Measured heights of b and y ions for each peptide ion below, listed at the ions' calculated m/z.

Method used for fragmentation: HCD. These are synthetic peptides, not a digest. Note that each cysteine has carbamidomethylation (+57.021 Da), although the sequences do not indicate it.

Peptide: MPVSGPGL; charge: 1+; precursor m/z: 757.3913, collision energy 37
(286.176,100) (y3)
(328.169,50) (b3)
(343.198,21) (y4)
(229.101,20) (b2)
(415.201,11) (b4)
(430.230,9) (y5)
(626.351,7) (y7)
(189.123,4) (y2)
(472.222,4) (b5)
(529.298,1) (y6)

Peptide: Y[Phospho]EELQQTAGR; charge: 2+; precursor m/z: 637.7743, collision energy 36
(660.342,100) (y6)
(773.426,78) (y7)
(373.080,72) (b2)
(532.284,67) (y5)
(902.469,67) (y8)
(404.225,56) (y4)
(303.178,30) (y3)
(232.140,28) (y2)
(502.122,24) (b3)
(175.119,17) (y1)
(1031.512,6) (y9)
(615.206,5) (b4)
(516.259,2) (y9²⁺)

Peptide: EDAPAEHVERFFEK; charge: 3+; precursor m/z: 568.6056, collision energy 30
(694.852,100) (y11²⁺)
(646.325,40) (y10²⁺)
(730.370,25) (y12²⁺)
(245.077,24) (b2)
(546.285,21) (y8²⁺)
(610.807,18) (y9²⁺)
(147.113,13) (y1)
(787.884,9) (y13²⁺)
(855.436,7) (y6)
(954.504,6) (y7)
(276.155,4) (y2)
(1091.563,4) (y8)
(477.756,3) (y7²⁺)
(779.352,3) (b13²⁺)
(316.114,2) (b3)
(423.224,2) (y3)
(428.222,2) (y6²⁺)
(570.292,2) (y4)
(726.393,2) (y5)
(363.700,1) (y5²⁺)
(714.831,1) (b12²⁺)

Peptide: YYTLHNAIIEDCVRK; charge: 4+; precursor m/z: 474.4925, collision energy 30
(806.383,100) (y6)
(677.340,70) (y5)
(919.467,60) (y7)
(677.848,56) (y11²⁺)
(452.235,40) (y11³⁺)
(460.237,37) (y7²⁺)
(562.313,37) (y4)
(281.660,30) (y4²⁺)
(523.612,27) (y13³⁺)
(577.966,24) (y14³⁺)
(147.113,20) (y1)
(403.695,19) (y6²⁺)
(339.174,17) (y5²⁺)
(609.319,16) (y10²⁺)
(489.929,14) (y12³⁺)
(402.282,12) (y3)
(609.811,12) (b10²⁺)
(552.298,11) (y9²⁺)
(734.390,11) (y12²⁺)
(327.134,10) (b2)
(303.214,9) (y2)
(516.779,9) (y8²⁺)
(863.405,9) (b7)
(784.914,8) (y13²⁺)
(1217.631,6) (y10)
(1032.551,5) (y8)
(976.489,3) (b8)
(1103.588,3) (y9)

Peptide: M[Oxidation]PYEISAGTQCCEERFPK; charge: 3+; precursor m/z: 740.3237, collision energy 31
(785.343,100) (y13²⁺)
(841.885,80) (y14²⁺)
(906.406,61) (y15²⁺)
(987.938,47) (y16²⁺)
(706.308,44) (y11²⁺)
(244.166,36) (y2)
(741.827,34) (y12²⁺)
(1125.482,31) (y8)
(147.113,20) (y1)
(1036.464,20) (y17²⁺)
(965.451,18) (y7)
(245.095,17) (b2)
(408.159,16) (b3)
(547.335,14) (y4)
(537.201,13) (b4)
(676.378,13) (y5)
(563.244,12) (y8²⁺)
(1253.540,12) (y9)
(627.274,10) (y9²⁺)
(677.798,10) (y10²⁺)
(805.420,8) (y6)
(1411.609,8) (y11)
(1569.678,7) (y13)
(650.285,6) (b5)
(391.234,5) (y3)
(808.355,5) (b7)

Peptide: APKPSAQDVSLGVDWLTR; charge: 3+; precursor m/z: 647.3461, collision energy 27
(846.447,100) (y7)
(690.357,39) (y5)
(1046.563,37) (y9)
(398.203,24) (b8²⁺)
(795.400,24) (b8)
(959.531,20) (y8)
(575.330,19) (y4)
(789.425,18) (y6)
(981.500,15) (b10)
(491.254,14) (b10²⁺)
(894.468,14) (b9)
(276.167,8) (y2)
(447.738,8) (b9²⁺)
(175.119,7) (y1)
(480.269,7) (y8²⁺)
(389.251,6) (y3)
(297.192,5) (b3)
(680.373,5) (b7)
(169.097,4) (b2)
(547.796,4) (b11²⁺)
(576.306,4) (b12²⁺)
(1151.605,4) (b12)
(523.785,3) (y9²⁺)
(423.727,2) (y7²⁺)
(481.277,2) (b5)
(552.314,2) (b6)
(625.841,2) (b13²⁺)
(683.354,2) (b14²⁺)
(886.471,2) (y16²⁺)
(1094.584,2) (b11)
(1145.631,2) (y10)
(288.169,1) (y4²⁺)
(340.690,1) (b7²⁺)
(883.460,1) (b17²⁺)

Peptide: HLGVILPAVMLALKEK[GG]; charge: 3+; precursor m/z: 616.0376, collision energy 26
(702.414,100) (y5)
(450.787,67) (b9²⁺)
(815.499,66) (y6)
(900.567,65) (b9)
(631.377,59) (y4)
(801.498,46) (b8)
(1031.607,45) (b10)
(516.307,42) (b10²⁺)
(633.408,40) (b6)
(572.849,35) (b11²⁺)
(946.539,35) (y7)
(518.293,33) (y3)
(607.352,25) (y10²⁺)
(608.368,20) (b12²⁺)
(365.734,19) (b7²⁺)
(401.253,19) (b8²⁺)
(261.156,14) (y1)
(473.773,12) (y7²⁺)
(793.479,11) (b15²⁺)
(251.150,10) (b2)
(798.481,10) (y14²⁺)
(1045.607,10) (y8)
(390.198,8) (y2)
(408.253,7) (y6²⁺)
(558.826,7) (y9²⁺)